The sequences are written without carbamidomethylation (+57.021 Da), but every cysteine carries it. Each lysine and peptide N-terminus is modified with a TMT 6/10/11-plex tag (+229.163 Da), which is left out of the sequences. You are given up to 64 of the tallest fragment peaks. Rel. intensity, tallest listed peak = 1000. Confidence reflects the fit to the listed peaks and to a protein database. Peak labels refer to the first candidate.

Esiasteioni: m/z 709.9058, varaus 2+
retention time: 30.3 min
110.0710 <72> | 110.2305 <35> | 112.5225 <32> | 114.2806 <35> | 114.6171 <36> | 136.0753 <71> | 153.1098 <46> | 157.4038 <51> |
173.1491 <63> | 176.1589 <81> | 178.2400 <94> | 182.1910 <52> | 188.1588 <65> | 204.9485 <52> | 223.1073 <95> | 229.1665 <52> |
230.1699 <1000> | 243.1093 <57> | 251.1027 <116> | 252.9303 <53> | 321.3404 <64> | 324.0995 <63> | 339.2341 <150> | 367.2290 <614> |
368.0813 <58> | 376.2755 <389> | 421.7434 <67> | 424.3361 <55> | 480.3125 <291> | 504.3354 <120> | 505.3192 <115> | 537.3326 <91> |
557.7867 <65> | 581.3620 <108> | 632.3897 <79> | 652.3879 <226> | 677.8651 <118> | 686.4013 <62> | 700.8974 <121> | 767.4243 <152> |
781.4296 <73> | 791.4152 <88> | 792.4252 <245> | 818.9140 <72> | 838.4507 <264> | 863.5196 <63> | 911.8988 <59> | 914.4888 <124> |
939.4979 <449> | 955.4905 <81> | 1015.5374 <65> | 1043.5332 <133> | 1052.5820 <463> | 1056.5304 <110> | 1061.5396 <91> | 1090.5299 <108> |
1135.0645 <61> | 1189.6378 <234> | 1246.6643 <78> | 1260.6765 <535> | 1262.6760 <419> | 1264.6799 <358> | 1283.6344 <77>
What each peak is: 110.0710 = imm. H, 230.1699 = whole tag, 339.2341 = a1, 367.2290 = b1, 376.2755 = y1, 480.3125 = b2, 505.3192 = y2, 581.3620 = b3, 652.3879 = y3, 700.8974 = precursor-H2O^2+, 767.4243 = b5, 781.4296 = y4, 838.4507 = y5, 914.4888 = b6, 939.4979 = y6, 1015.5374 = a7, 1043.5332 = b7, 1052.5820 = y7
First choice: HLTGEFEK, almost certain
Chemical formula: C59[13C]8H105N13[15N]2O18
Precursor error: -0.0 ppm
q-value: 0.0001
Precursor neutral mass: 1417.797 Da

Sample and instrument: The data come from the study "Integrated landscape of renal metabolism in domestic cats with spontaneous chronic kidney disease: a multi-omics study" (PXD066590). Species of origin: Felis catus. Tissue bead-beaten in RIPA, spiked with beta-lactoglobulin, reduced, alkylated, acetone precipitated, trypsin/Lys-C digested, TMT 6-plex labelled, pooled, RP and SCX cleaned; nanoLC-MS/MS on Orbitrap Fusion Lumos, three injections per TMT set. Sample details: material: kidney medulla. The proteins underwent trypsin digestion. Tandem mass spectra were obtained on Orbitrap Fusion Lumos.